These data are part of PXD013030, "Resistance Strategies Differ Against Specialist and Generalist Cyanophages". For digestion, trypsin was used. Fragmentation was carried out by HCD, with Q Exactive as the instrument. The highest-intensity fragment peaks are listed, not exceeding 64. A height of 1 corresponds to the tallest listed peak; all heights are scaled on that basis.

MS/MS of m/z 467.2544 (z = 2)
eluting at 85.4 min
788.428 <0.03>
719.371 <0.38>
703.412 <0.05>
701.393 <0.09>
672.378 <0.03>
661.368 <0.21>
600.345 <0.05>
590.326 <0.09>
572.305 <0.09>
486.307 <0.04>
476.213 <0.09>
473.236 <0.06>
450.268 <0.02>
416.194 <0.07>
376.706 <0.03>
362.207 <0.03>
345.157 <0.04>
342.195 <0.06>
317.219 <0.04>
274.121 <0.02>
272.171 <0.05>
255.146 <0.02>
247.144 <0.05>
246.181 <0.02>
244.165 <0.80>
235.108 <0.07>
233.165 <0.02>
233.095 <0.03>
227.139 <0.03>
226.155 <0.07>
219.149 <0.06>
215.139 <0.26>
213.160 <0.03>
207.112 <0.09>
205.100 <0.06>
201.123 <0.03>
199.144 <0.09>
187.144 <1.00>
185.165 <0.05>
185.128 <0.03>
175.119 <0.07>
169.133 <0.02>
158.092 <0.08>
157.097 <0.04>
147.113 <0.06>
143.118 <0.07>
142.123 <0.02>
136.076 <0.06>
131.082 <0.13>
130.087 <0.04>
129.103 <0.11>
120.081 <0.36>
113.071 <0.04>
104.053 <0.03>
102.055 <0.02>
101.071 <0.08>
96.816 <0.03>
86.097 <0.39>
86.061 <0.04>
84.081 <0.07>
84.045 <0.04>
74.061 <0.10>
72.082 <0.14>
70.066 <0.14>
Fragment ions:
ion	m/z
y1	147.113
y2	244.165
y4	473.236
y5	572.305
y6	719.371
b2	215.139
b3	362.207
y1-H2O	129.103
y1-NH3	130.087
y2-H2O	226.155
y2-NH3	227.139
a1	74.061
a2	187.144
int. FV-CO	219.149
int. FV	247.144
int. FVND	476.213
immonium P	70.066
immonium V	72.082
immonium K-NH3	84.081
immonium L/I	86.097
immonium F	120.081
Peptide candidates: {"TLFVNDPK": "almost certain"}
Modified residues: none
Formula: C43H68N10O13
Precursor error: -2.7 ppm
Cleavages seen: 5 of 7
Neutral mass: 932.494 Da
Peptide ends: one end was not made by the enzyme